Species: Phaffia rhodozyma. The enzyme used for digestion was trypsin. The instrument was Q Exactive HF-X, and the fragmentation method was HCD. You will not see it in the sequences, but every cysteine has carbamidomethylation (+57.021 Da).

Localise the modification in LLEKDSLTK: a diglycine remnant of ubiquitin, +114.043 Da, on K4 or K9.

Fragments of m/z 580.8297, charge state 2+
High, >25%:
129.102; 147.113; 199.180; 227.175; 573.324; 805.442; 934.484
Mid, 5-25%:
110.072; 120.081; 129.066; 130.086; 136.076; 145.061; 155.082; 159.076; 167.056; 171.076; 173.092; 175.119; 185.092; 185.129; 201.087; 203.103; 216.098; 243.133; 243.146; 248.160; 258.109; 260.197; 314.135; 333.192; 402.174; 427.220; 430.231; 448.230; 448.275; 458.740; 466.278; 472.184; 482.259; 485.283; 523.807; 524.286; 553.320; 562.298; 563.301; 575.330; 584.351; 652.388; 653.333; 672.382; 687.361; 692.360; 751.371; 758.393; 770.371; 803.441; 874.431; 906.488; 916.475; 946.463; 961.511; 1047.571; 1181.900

Localized to K4: LLEK(gg)DSLTK. The signal assigned to y1 at 147.113, y2 at 248.160 and y5 at 563.301 is compatible with K4 and not with K9.

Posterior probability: 99%
Fragment ions:
| m/z | ion |
|---|---|
| 147.11 | y1 +K |
| 248.16 | y2 +T |
| 448.28 | y4 +SL |
| 563.30 | y5 +D |
| 805.44 | y6 +K(gg) |
| 934.48 | y7 +E |
| 1047.57 | y8 +L |
| 524.29 | y8++ |
| 227.18 | b2 +LL |
| 129.10 | y1-H2O |
| 130.09 | y1-NH3 |
| 916.48 | y7-H2O |
| 458.74 | y7-H2O++ |
| 199.18 | a2 |
| 243.13 | int LE |